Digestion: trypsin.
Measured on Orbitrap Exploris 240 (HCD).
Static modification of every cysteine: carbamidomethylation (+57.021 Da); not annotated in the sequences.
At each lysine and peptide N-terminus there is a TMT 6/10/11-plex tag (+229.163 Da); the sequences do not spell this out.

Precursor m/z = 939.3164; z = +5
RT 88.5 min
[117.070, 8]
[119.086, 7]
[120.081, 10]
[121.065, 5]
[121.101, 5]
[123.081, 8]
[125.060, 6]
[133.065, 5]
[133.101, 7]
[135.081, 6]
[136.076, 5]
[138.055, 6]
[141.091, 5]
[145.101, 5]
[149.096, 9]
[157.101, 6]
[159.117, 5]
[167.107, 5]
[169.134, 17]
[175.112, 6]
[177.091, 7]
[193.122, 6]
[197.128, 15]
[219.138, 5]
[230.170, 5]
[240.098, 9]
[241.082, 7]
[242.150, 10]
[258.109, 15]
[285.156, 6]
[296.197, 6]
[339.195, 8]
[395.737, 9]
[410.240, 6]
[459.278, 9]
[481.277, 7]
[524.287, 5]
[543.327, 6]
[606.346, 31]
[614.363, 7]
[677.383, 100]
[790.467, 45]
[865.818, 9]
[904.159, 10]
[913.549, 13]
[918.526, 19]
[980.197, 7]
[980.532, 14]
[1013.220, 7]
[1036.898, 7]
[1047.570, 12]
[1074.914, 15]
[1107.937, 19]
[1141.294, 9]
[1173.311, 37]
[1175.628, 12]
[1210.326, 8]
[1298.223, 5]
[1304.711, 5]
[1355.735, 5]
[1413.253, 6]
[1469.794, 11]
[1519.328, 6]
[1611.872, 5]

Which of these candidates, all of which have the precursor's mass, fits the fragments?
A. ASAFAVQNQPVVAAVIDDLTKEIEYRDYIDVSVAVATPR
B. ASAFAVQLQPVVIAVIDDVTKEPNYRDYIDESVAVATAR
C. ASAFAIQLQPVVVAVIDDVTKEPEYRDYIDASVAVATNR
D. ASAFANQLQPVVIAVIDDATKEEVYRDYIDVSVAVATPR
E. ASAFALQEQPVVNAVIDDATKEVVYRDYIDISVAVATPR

Answer: E
Matched b and y ions by option: 5 for A, 3 for B, 5 for C, 5 for D and 24 for E.

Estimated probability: 0.99
Matched peaks: 677.383: b5; 790.467: b6; 1173.311: y30+++; 606.346: b4; 1107.937: y28+++; 918.526: b7; 169.134: int(PV-CO); 1074.914: y27+++; 197.128: int(PV); 258.109: int(QE); 980.532: y24+++ 13C; 913.549: y9; 1175.628: b9; 1047.570: b8; 1469.794: y24++; 242.150: int(LQ); 120.081: imm F; 904.159: y22+++; 459.278: b3; 865.818: y21+++; 240.098: int(QE-H2O); 1036.898: y26+++; 481.277: int(PVVNA); 614.363: y6; 980.197: y24+++; 1013.220: y25+++; 296.197: int(PVV); 1519.328: y25++; 1413.253: y23++; 410.240: int(PVVN); 543.327: y5; 285.156: int(VNA); 230.170: cleaved tag; 1355.735: y22++; 1298.223: y21++; 1611.872: y27++; 136.076: imm Y